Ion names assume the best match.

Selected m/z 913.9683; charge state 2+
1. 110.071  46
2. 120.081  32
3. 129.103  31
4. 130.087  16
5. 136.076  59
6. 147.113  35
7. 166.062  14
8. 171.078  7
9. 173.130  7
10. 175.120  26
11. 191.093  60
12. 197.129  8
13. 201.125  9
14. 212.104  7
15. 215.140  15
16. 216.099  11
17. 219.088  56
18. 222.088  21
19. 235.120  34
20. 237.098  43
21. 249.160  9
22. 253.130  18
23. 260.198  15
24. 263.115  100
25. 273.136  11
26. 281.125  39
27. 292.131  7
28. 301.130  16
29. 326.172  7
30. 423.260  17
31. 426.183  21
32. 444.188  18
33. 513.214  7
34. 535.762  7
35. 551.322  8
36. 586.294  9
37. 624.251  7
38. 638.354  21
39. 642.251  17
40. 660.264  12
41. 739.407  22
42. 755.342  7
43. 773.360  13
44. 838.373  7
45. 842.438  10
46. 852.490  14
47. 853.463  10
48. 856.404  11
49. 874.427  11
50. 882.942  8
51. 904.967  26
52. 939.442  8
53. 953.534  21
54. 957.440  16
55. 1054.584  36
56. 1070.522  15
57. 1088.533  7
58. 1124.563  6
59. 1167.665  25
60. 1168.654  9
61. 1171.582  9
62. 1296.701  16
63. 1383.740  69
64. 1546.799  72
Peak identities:
147.11 y1
260.20 y2
423.26 y3
551.32 y4
638.35 y5
739.41 y6
852.49 y7
953.53 y8
1054.58 y9
1167.67 y10
1296.70 y11
1383.74 y12
1546.80 y13
842.44 y14(2+)
281.13 b2
444.19 b3
660.26 b5
773.36 b6
1088.53 b9
129.10 y1-H2O
130.09 y1-NH3
263.12 b2-H2O
426.18 b3-H2O
513.21 b4-H2O
642.25 b5-H2O
755.34 b6-H2O
957.44 b8-H2O
1070.52 b9-H2O
535.76 b9-H2O(2+)
1171.58 b10-H2O
586.29 b10-H2O(2+)
253.13 a2
904.97 precursor-H2O(2+)
197.13 int. LT-H2O
215.14 int. LT
216.10 int. SQ
273.14 int. HY-CO
292.13 int. QY
301.13 int. HY
110.07 Imm-H
136.08 Imm-Y
First choice: (ac)-THYSELTTLTSQYIK
Match confidence: 0.85
Next best: none of these, 0.15
Molecular formula: C82H127N19O28 | Monoisotopic mass: 1825.9098 Da | Matched intensity: 70% | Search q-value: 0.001 | Protein match: Plectin (PLEC, Q15149) | Taxon: Homo sapiens | Order not fixed by the main ion series: none

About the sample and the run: Derived from Homo sapiens. Protein digestion was performed with trypsin. Data were collected on Q Exactive HF.